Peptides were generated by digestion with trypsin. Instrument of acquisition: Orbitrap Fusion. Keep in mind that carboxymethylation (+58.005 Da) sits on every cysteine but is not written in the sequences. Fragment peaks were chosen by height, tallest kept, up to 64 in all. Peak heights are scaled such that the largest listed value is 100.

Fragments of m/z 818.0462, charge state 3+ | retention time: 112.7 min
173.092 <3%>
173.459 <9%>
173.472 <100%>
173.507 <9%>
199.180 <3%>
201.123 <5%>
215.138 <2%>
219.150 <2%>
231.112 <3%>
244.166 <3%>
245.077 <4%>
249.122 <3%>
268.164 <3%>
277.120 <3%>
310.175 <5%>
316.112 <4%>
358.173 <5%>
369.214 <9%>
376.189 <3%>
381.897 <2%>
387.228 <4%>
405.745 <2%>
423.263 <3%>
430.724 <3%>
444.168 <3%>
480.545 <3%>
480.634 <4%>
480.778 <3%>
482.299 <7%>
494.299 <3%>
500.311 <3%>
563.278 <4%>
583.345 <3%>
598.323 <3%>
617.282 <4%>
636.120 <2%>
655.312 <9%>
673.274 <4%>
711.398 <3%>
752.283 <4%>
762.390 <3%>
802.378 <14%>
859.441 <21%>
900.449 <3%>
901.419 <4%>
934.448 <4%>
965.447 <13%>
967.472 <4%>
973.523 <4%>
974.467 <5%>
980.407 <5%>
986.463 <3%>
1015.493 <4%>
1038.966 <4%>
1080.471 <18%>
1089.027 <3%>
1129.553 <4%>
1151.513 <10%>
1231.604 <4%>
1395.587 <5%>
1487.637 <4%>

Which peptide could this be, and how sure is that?
#1 ATLTITGAQAEDEADYFCALYK	very strong

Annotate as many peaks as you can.
mz,ion
173.092,b(2)+
268.164,b(3)-H2O+
310.175,y(2)+
358.173,int. TGAQ
369.214,b(4)-H2O+
387.228,b(4)+
423.263,y(3)+
482.299,b(5)-H2O+
494.299,y(4)+
500.311,b(5)+
583.345,b(6)-H2O+
655.312,y(5)+
711.398,b(8)-H2O+
802.378,y(6)+
965.447,y(7)+
1080.471,y(8)+
1151.513,y(9)+
1395.587,y(11)+

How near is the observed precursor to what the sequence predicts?
Compared with the calculated m/z (818.0457), the error amounts to +0.7 ppm.

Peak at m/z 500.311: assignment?
m/z 500.311 corresponds to b(5)+, i.e. the first 5 residues (ATLTI), charge 1+.

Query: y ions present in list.
y2, y3, y4, y5, y6, y7, y8, y9 and y11.